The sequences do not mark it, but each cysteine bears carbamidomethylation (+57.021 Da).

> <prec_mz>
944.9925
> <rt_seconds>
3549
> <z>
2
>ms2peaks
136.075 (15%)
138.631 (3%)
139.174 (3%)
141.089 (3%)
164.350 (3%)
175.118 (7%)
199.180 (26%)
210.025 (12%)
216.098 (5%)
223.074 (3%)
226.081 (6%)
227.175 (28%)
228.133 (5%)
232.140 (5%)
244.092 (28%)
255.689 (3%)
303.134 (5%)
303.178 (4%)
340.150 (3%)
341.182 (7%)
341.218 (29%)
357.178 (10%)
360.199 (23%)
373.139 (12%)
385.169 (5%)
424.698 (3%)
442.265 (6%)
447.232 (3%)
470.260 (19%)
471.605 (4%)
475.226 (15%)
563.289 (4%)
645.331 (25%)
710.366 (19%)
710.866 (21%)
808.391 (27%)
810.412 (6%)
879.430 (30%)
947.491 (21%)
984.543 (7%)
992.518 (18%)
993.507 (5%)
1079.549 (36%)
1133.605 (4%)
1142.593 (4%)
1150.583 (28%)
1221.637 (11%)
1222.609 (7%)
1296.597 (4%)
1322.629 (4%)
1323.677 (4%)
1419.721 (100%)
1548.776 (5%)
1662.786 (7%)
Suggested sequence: IINEPTAASLAYGLDQGR (99%)
Calculated mass: 1887.9690 Da | Mass error: +0.7 ppm | Explained intensity: 78% | Bonds covered: 13 of 17 | Protein match: Chaperone protein dnaK3 (dnaK3, P73098) | Position in protein: 168-185 | Neutral mass: 1887.970 Da
Annotation: imm. Y = 136.075, y1 = 175.118, a2 = 199.180, NE-28 internal = 216.098, NE-18 internal = 226.081, b2 = 227.175, IN internal = 228.133, y2 = 232.140, NE internal = 244.092, PTAA internal = 341.182, b3 = 341.218, INE internal = 357.178, y3 = 360.199, a4 = 442.265, b4 = 470.260, y4 = 475.226, y6 = 645.331, y14^2 = 710.366, y14^2 isotope = 710.866, y7 = 808.391, y8 = 879.430, y9 = 992.518, y10 = 1079.549, y11 = 1150.583, y14 = 1419.721, y15 = 1548.776

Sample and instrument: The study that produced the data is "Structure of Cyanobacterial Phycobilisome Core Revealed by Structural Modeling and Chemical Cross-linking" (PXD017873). Species sampled: Synechocystis sp. PCC 6803 substr. GT-S. Sample details: treatment: BS3 chemical cross-linking. The digesting enzyme was trypsin. Instrument = Q Exactive HF.